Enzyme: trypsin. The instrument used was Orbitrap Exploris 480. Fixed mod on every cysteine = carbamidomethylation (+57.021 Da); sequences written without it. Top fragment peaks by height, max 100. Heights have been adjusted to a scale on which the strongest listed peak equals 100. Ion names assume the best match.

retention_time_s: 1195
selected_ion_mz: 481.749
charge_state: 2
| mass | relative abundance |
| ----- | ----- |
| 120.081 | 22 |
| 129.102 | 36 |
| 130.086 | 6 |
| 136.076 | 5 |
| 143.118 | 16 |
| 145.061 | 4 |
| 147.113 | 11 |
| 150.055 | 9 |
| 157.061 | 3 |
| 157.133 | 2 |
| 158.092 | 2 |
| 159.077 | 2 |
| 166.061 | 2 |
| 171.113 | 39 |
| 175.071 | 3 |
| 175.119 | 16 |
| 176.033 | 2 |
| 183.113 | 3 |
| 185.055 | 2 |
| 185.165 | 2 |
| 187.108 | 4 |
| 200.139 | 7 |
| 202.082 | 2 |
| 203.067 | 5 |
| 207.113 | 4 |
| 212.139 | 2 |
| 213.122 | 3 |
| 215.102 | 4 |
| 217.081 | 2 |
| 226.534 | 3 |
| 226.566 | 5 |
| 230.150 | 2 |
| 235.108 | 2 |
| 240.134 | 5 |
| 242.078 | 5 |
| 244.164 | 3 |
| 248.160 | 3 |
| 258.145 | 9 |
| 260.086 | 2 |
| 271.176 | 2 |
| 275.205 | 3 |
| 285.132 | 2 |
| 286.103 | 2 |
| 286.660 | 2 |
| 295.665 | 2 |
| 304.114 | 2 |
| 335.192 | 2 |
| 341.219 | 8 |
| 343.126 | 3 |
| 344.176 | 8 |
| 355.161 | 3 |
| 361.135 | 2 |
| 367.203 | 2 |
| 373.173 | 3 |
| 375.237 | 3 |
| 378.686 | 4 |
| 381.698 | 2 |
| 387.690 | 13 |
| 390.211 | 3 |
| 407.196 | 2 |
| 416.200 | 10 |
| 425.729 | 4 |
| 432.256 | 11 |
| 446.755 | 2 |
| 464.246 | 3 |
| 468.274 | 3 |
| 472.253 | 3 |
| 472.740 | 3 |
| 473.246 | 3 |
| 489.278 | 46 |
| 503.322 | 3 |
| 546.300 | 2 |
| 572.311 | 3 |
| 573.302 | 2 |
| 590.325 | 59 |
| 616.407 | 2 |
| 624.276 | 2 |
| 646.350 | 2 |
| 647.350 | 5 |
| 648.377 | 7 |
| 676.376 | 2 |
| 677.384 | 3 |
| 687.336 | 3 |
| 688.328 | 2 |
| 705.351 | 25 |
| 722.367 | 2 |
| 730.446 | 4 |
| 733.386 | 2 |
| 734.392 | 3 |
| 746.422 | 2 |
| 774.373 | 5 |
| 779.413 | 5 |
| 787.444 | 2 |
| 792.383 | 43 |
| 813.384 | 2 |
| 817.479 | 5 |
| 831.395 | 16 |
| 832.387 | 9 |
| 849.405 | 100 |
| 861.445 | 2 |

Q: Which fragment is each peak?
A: y9 849.405; y6 590.325; y5 489.278; y8 792.383; b2 171.113; y7 705.351; a2 143.118; y1 175.119; y9-H2O 831.395; y8-H2O²⁺ 387.690; y4 432.256; y9-H2O²⁺ 416.200; b3 258.145; y7-H2O²⁺ 344.176; y8-H2O 774.373; b3-H2O 240.134; int SD 203.067; int GSD-H2O 242.078; int GS 145.061; y3 375.237; int SD-CO 175.071; prec-H2O²⁺ M+1 473.246; prec-H2O²⁺ 472.740; b4 373.173; y7-H2O 687.336; y5-NH3 472.253; y6-H2O 572.311; b4-H2O 355.161; int GSDT 361.135; y2-NH3 271.176; y6-H2O²⁺ 286.660; y6-NH3 573.302; y1-NH3 158.092; a3 230.150; y7-NH3 688.328; y6²⁺ 295.665; int GSD 260.086; int TG 159.077; int SDT 304.114; int SD-H2O 185.055; int DT 217.081; int SDT-H2O 286.103; int GGS 202.082

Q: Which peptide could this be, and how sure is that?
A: LGSDTGGSIR
Match confidence: confident
Also possible: none found

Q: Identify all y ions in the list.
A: y1, y3, y4, y5, y6, y7, y8 and y9.

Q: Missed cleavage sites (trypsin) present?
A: None.

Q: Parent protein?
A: Glutamyl-tRNA(Gln) amidotransferase subunit A (gatA, H9UEJ7), residues 157 to 166.